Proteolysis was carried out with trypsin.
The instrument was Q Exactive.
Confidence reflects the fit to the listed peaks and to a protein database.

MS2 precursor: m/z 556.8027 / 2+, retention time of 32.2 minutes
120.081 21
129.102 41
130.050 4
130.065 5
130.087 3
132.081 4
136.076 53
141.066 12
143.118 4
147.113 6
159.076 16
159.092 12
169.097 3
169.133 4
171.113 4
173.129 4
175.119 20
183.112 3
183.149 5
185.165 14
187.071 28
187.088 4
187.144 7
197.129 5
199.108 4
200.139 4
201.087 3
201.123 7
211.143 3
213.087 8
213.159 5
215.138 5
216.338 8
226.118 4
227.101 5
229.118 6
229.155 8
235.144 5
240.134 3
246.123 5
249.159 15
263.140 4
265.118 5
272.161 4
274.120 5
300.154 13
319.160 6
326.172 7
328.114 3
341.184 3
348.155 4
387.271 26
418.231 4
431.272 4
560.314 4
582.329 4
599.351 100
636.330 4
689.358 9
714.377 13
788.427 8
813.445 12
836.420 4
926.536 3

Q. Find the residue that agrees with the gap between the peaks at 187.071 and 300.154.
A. The residue matching the gap of 113.083 is leucine or isoleucine (L/I), residue mass 113.084.

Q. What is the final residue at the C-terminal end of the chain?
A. Arginine [R].

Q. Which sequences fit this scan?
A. GEIVDPDLVR
Posterior probability: 99%

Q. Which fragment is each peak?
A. 175.119 (y1); 387.271 (y3); 599.351 (y5); 714.377 (y6); 813.445 (y7); 926.536 (y8); 187.071 (b2); 300.154 (b3); 582.329 (y5-NH3); 159.076 (a2); 272.161 (a3); 326.172 (internal-PDL); 328.114 (internal-DPD)

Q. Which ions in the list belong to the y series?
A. y1, y3, y5, y6, y7 and y8.

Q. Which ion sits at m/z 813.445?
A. At m/z 813.445: y7, corresponding to the last 7 residues (VDPDLVR), charge 1+.